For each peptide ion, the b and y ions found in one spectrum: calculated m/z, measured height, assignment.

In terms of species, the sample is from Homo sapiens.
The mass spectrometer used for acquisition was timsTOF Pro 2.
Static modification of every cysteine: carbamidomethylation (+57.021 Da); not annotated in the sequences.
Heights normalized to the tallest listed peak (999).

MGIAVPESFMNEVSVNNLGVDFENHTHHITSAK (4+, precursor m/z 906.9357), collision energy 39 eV
302.153   999 "b3+"; 373.190   767 "b4+"; 472.259   463 "b5+"; 768.863   579 "y13++"; 894.479   246 "y8+"; 960.472   521 "y17++"; 1017.493   608 "y18++"; 1160.078   883 "y21++"

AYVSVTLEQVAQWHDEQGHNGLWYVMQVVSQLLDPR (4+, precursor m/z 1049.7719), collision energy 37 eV
272.172   999 "y2+"; 387.199   412 "y3+"; 421.208   287 "b4+"; 500.283   575 "y4+"; 520.277   662 "b5+"; 613.367   300 "y5+"; 643.350   687 "y11++"; 741.425   262 "y6+"; 828.457   312 "y7+"; 927.526   250 "y8+";
1021.484   674 "b18++"; 1026.594   300 "y9+"; 1090.578   312 "b10+"; 1292.634   125 "y22++"

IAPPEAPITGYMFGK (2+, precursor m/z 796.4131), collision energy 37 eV
351.203   999 "y3+"; 482.243   450 "y4+"; 508.277   509 "b5+"; 579.314   392 "b6+"; 645.307   705 "y5+"; 702.328   901 "y6+"; 803.376   431 "y7+"; 1013.512   744 "y9+"; 1084.550   705 "y10+"; 1213.592   803 "y11+";
1407.698   196 "y13+"

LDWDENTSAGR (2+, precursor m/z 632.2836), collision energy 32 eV
229.118   204 "b2+"; 232.140   305 "y2+"; 303.178   240 "y3+"; 390.210   490 "y4+"; 415.198   240 "b3+"; 491.257   786 "y5+"; 530.225   342 "b4+"; 605.300   500 "y6+"; 659.267   379 "b5+"; 734.343   426 "y7+";
849.370   740 "y8+"; 1032.427   213 "b9+"; 1035.449   999 "y9+"; 1150.476   111 "y10+"

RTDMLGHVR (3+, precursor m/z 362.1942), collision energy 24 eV
258.156   230 "b2+"; 274.187   221 "y2+"; 291.180   586 "y5++"; 373.183   932 "b3+"; 411.246   394 "y3+"; 468.268   999 "y4+"; 504.223   192 "b4+"; 581.352   451 "y5+"; 617.308   240 "b5+"; 674.329   403 "b6+";
712.392   375 "y6+"

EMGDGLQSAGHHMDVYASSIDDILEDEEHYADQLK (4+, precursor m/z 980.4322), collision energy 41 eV
261.090   968 "b2+"; 318.112   531 "b3+"; 388.255   312 "y3+"; 433.139   734 "b4+"; 437.725   765 "y7++"; 502.246   921 "y8++"; 503.282   500 "y4+"; 566.767   780 "y9++"; 574.320   359 "y5+"; 603.244   843 "b6+";
610.759   749 "b12++"; 676.280   749 "b13++"; 688.802   780 "y11++"; 731.303   328 "b7+"; 733.793   531 "b14++"; 737.383   702 "y6+"; 745.344   812 "y12++"; 783.327   437 "b15++"; 801.886   999 "y13++"; 864.859   375 "b16++";
874.442   156 "y7+"; 900.377   640 "b17++"; 916.913   578 "y15++"; 987.409   578 "b19++"; 1043.952   702 "b20++"; 1060.487   187 "y18++"; 1096.005   718 "y19++"; 1177.537   375 "y20++"; 1215.521   578 "b23++"; 1220.511   765 "b12+"

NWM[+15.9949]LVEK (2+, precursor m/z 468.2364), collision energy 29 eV
276.155   307 "y2+"; 375.224   420 "y3+"; 448.165   488 "b3+"; 488.308   624 "y4+"; 561.249   443 "b4+"; 635.343   999 "y5+"; 821.423   114 "y6+"